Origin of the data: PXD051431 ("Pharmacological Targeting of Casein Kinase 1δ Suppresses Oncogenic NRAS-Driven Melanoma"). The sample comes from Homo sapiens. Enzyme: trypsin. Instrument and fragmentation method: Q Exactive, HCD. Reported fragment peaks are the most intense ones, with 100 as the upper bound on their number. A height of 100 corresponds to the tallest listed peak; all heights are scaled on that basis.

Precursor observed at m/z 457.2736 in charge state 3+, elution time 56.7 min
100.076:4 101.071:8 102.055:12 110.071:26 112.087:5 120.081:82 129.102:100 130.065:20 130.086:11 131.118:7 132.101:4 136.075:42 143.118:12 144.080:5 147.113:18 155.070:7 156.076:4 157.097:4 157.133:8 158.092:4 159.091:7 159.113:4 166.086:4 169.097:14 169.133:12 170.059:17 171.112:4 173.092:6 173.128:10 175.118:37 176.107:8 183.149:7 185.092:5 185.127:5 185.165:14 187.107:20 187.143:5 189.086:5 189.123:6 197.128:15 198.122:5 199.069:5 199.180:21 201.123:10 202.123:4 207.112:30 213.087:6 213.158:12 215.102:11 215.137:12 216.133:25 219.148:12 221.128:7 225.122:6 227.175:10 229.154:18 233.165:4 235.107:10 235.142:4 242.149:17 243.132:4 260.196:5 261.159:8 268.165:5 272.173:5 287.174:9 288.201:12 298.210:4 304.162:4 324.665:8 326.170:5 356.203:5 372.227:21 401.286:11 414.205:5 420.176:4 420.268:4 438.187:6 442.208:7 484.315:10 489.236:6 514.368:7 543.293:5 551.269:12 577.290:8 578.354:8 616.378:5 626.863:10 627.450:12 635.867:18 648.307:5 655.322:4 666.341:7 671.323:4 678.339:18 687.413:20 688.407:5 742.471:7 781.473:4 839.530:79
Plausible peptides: {"VDTSKPDILILR": "firm, 99%"}
Modified residues: none | Chemical formula: C61H108N16O19 | Calculated monoisotopic mass: 1368.7977 Da | Error: +1.0 ppm | Intensity explained: 21% | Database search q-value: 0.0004 | Neutral mass: 1368.799 Da | Cleavage: one end was not made by the enzyme | Residues the ladder does not order: T3-S4
Marked peaks:
imm R-NH3: 112.09
y1-NH3: 158.09
y1: 175.12
a2: 187.11
b2: 215.10
y2: 288.20
int PDI: 326.17
y3: 401.29
y7²⁺: 420.27
y8²⁺: 484.32
y4: 514.37
y10²⁺: 578.35
y11-H2O²⁺: 626.86
y5: 627.45
y11²⁺: 635.87
y6: 742.47
y7: 839.53